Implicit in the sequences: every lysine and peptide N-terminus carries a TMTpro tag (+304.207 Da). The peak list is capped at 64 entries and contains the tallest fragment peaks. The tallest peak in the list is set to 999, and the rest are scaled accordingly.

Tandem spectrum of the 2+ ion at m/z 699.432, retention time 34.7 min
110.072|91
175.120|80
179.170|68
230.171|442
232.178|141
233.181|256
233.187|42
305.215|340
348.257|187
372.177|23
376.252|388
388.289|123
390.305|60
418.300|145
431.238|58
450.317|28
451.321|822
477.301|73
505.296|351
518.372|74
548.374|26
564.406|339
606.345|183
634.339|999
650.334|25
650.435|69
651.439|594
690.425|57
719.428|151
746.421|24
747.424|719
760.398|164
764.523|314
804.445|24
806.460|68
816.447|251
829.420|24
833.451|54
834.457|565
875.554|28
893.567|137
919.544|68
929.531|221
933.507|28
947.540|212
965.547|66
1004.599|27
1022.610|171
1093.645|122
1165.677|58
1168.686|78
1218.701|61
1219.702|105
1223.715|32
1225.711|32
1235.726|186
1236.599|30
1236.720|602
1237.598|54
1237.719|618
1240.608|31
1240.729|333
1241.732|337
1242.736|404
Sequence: AEELSLK
Certainty: 99%
Modifications: only the fixed ones
Formula: C50[13C]14H110N10[15N]4O19
Share of listed intensity explained: 58%
Bond coverage: 6 of 6
Protein match: Myomesin-1 (Myom1, Q62234)
Species: Mus musculus
Neutral mass: 1396.849 Da
Residues the ladder does not order: none
Labelled peaks: {"b3": 634.339, "y1": 451.321, "b4": 747.424, "y3": 651.439, "b5": 834.457, "b1": 376.252, "b2": 505.296, "whole tag": 305.215, "y2": 564.406, "y4": 764.523, "b5-H2O": 816.447, "b6-H2O": 929.531, "b6": 947.540, "a1": 348.257, "a3": 606.345, "y6": 1022.610, "a4": 719.428, "y5": 893.567, "a2": 477.301, "a5": 806.460, "a6": 919.544, "precursor-H2O^2": 690.425, "y5-H2O": 875.554, "y6-H2O": 1004.599, "int(EEL)": 372.177}

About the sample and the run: The analysed material came from Mus musculus. The sample: material: heart tissue; fraction: 31. Protease used: trypsin. Mass spectrometer: Q Exactive HF. Fragmentation method: HCD.